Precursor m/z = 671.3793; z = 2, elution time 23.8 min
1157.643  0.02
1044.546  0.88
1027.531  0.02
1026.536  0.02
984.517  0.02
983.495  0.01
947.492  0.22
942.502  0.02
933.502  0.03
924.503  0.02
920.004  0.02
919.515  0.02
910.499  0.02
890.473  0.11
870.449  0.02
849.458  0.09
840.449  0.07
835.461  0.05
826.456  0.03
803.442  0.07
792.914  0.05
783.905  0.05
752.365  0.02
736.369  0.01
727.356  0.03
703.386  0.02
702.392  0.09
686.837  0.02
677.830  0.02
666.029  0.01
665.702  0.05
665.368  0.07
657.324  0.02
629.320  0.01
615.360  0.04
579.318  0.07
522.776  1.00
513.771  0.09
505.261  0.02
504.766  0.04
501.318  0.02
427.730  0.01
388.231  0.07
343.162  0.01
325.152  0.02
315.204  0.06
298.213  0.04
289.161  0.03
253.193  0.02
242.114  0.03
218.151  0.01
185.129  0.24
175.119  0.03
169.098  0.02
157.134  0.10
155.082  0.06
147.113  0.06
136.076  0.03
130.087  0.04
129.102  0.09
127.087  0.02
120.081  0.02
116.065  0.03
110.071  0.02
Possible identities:
- ALIPGSTSNIVNR (prob. 0.99)
PTMs: none | Elemental formula: C57H100N18O19 | Precursor error: +2.1 ppm | Explained intensity: 71% | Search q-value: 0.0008 | Protein: DUF2193 domain-containing protein (MMP0961, Q6LYM9) | Position in protein: 144-156 | Observed mass: 1340.744 Da | Order not shown by the fragments: A1-L2
Identified fragments:
mz,ion
175.119,y1
289.161,y2
388.231,y3
501.318,y4
615.360,y5
702.392,y6
803.442,y7
890.473,y8
947.492,y9
1044.546,y10
522.776,y10^2
579.318,y11^2
185.129,b2
298.213,b3
1026.536,y10-H2O
513.771,y10-H2O^2
157.134,a2
127.087,internal PG-CO
155.082,internal PG
242.114,internal PGS
343.162,internal PGST
1027.531,y10-H2O M+1

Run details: The study's record names Nitratidesulfovibrio vulgaris str. Hildenborough and Methanococcus maripaludis S2. Recorded for this sample: treatment: monoculture; material: whole cells; medium: CCMA medium, anaerobic, 37 °C; time: stationary phase. Proteins were subjected to digestion with trypsin. Recorded with HCD fragmentation (instrument: Orbitrap Exploris 480).